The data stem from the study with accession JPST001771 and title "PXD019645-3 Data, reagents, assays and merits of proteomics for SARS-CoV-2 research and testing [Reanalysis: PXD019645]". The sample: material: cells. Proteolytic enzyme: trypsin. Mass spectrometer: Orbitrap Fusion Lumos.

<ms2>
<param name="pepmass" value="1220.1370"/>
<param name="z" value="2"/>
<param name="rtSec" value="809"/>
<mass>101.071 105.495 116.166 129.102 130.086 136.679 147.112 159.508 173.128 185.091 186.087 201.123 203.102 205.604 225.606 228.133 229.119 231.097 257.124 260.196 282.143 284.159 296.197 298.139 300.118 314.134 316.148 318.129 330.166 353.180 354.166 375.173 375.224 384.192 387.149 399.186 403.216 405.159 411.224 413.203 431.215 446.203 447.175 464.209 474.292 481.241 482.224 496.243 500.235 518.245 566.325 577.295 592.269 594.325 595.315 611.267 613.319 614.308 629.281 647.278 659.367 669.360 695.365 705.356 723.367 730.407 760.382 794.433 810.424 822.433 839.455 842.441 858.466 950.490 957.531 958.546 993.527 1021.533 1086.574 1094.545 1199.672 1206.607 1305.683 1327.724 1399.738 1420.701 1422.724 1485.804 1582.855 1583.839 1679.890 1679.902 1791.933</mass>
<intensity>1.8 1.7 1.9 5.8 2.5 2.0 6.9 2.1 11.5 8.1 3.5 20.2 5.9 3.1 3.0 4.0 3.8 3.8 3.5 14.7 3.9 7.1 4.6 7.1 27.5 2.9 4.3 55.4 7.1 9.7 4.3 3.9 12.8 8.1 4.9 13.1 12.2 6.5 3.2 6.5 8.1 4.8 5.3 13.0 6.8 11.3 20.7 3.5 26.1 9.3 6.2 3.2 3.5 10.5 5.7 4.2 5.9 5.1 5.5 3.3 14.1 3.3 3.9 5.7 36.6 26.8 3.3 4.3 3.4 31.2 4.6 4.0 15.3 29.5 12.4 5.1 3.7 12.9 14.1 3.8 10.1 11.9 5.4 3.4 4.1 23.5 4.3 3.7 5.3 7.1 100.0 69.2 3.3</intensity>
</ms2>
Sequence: TTDISIEPPSAQLEVQAGQVDLK (confident)
Theoretical neutral mass: 2438.2540 Da | Precursor mass error: +2.2 ppm | Intensity explained: 47% | Bonds covered: 18 of 22 | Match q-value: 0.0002 | Observed mass: 2438.259 Da
Peak labels: 1679.902 y16 | 318.129 b3 | 300.118 b3-18 | 730.407 y7 | 500.235 b5-18 | 858.466 y8 | 260.196 y2 | 1086.574 y10 | 659.367 y6 | 375.224 y3 | 957.531 y9 | 403.216 a4 | 481.241 int PPSAQ | 594.325 int PPSAQL | 1199.672 y11 | 353.180 int PPSA | 518.245 b5 | 185.091 b2-18 | 431.215 b4 | 298.139 int DIS-18 | 330.166 int TDI | 147.112 y1 | 474.292 y4 | 413.203 b4-18 | 613.319 b6-18 | 203.102 b2 | 129.102 y1-18 | 1582.855 y15 | 316.148 int DIS | 282.143 int PPS | 1094.545 b11-18 | 1485.804 y14 | 257.124 int QAG | 1327.724 y12 | 760.382 b7 | 1791.933 y17-17 | 130.086 y1-17 | 101.071 immonium Q